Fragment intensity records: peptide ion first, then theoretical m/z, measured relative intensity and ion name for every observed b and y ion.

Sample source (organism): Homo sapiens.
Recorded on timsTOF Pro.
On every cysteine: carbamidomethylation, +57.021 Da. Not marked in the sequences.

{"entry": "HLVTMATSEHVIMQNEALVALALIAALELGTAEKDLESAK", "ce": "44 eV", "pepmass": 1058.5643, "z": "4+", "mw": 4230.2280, "Mz": [251.150,350.219,547.309,554.266,574.793,582.307,603.800,631.335,653.344,660.342,725.863,754.392,841.424,846.913,911.435,919.473,946.953,970.466,972.038,1003.495,1028.580,1053.030,1064.099,1088.548,1091.558,1107.525,1113.633,1148.579,1170.175,1205.694,1206.594,1261.663,1293.693,1319.678,1327.237,1390.706,1456.786,1503.790,1513.328,1631.392], "abundance": [54.5,45.5,63.6,72.7,46.4,35.4,42.7,100.0,8.2,33.6,34.5,19.1,41.8,80.0,54.5,39.1,46.4,8.2,25.5,42.7,20.9,40.0,20.0,20.9,8.2,49.1,39.1,36.4,88.2,19.1,18.2,48.2,9.1,37.3,18.2,33.6,10.9,8.2,29.1,41.8], "annotation": ["b2","b3","y5","b10++","y11++","b5","b11++","y12++","b6","b12++","b13++","b7","b8","b15++","b16++","y8","b17++","b9","y19++","b18++","y20++","b19++","y21++","b20++","y10","b10","y22++","y11","y23++","y24++","b11","y12","b24++","b12","y26++","y13","y28++","y14","y29++","y31++"]}

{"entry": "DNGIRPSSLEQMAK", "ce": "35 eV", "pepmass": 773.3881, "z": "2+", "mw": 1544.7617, "Mz": [287.099,349.190,477.249,556.284,606.292,827.401,940.485,990.492,1069.527,1197.586,1328.626,1399.663], "abundance": [45.9,100.0,82.0,52.4,41.0,65.6,37.7,57.4,36.1,34.4,14.8,32.8], "annotation": ["b3","y3","y4","b5","y5","b8","b9","y9","b10","b11","b12","b13"]}

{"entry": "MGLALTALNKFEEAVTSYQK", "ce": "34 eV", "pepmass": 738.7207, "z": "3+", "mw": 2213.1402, "Mz": [302.153,373.190,438.235,525.267,587.322,645.350,722.359,796.420,814.420,864.944,921.486,925.463,1042.057,1160.650,1329.668], "abundance": [22.4,17.8,17.8,35.5,32.7,100.0,45.8,17.8,64.5,62.6,17.8,37.4,68.2,49.5,58.9], "annotation": ["b3","b4","y3","y4","b6","b12++","y12++","y7","y14++","y15++","y16++","y8","y19++","b11","y11"]}